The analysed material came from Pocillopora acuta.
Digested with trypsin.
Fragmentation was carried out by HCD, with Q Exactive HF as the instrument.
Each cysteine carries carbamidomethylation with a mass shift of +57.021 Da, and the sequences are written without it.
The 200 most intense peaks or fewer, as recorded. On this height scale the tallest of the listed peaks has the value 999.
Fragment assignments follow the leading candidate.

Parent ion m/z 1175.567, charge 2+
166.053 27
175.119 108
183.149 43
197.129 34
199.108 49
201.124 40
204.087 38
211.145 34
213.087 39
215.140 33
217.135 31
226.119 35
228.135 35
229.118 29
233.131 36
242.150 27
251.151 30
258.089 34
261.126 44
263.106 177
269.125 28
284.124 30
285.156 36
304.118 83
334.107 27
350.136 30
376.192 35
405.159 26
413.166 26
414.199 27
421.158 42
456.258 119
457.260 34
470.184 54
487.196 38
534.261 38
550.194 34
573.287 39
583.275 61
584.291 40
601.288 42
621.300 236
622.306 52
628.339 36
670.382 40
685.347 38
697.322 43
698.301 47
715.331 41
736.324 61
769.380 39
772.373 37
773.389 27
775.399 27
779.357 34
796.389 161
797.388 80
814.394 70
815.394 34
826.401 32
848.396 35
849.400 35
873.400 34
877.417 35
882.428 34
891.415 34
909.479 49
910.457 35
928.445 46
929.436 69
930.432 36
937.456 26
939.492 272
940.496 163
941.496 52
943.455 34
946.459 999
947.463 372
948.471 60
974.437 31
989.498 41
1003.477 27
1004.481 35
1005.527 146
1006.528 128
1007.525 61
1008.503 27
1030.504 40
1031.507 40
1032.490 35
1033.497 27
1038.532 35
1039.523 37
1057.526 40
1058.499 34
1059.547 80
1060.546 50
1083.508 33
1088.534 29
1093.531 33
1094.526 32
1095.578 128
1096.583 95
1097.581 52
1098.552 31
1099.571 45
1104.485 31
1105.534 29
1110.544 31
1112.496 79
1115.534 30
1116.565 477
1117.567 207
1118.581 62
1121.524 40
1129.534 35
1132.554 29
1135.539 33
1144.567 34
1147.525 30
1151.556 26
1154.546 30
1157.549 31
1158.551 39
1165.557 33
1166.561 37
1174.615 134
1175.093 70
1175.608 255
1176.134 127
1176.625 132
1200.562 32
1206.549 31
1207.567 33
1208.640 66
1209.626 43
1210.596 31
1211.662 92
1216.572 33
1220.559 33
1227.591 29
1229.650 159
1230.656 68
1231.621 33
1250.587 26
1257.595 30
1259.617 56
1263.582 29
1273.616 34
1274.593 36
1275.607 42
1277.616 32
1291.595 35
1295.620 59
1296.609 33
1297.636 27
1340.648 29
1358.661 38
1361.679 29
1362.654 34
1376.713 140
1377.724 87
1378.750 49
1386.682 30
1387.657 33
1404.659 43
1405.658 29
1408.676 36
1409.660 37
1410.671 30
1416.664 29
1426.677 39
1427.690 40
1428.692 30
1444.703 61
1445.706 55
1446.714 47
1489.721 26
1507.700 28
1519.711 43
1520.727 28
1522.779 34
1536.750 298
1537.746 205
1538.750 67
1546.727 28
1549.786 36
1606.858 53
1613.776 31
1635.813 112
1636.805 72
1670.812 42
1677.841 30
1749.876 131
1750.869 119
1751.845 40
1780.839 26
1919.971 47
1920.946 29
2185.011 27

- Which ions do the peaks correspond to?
  y1 +R = 175.119; y3 +SN = 376.192; y5 +GT = 534.261; y6 +S = 621.300; y7 +D = 736.324; y8 +L = 849.400; y9 +P = 946.459; y10 +I = 1059.547; y11 +G = 1116.565; y12 +I = 1229.650; y13 +F = 1376.713; y14 +C = 1536.750; y15 +V = 1635.813; y16 +N = 1749.876; y18 +GL = 1919.971; b6 = 601.288; b7 +N = 715.331; b8 +V = 814.394; b9 +C = 974.437; b12 +FIG = 1291.595; b13 +I = 1404.659; y9-H2O = 928.445; y9-NH3 = 929.436; y11-H2O = 1098.552; y12-H2O = 1211.662; y14-NH3 = 1519.711; b2-H2O = 213.087; b3-H2O = 284.124; b4-H2O = 413.166; b5-H2O = 470.184; b6-H2O = 583.275; b7-H2O = 697.322; b7-NH3 = 698.301; b8-H2O = 796.389; b10-NH3 = 1104.485; b11-H2O = 1216.572; b12-NH3 = 1274.593; b13-H2O = 1386.682; b13-NH3 = 1387.657; a6 = 573.287; p-H2O^2+ = 1166.561; int IP-CO = 183.149; int LD-CO = 201.124; int IP = 211.145; int LN = 228.135; int LD = 229.118; int GLN = 285.156; int EGLN = 414.199; y6 isotope = 622.306; b8-H2O isotope = 797.388; b8 isotope = 815.394; y9-NH3 isotope = 930.432; y9 isotope = 947.463; y9 2nd isotope = 948.471; y10 isotope = 1060.546; y11 isotope = 1117.567; y12 isotope = 1230.656; b12-NH3 isotope = 1275.607; y13 isotope = 1377.724; b13 isotope = 1405.658; y14-NH3 isotope = 1520.727; y14 isotope = 1537.746; y14 2nd isotope = 1538.750; y15 isotope = 1636.805; y16 isotope = 1750.869

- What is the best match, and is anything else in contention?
  #1 ETAEGLNVCFIGIPLDSGTSNR	near certain, 99%

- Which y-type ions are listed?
  y1, y3, y5, y6, y7, y8, y9, y10, y11, y12, y13, y14, y15, y16 and y18.

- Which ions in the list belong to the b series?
  b6, b7, b8, b9, b12 and b13.

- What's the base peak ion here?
  m/z 946.459 = y9; the last 9 residues (PLDSGTSNR), charge 1+.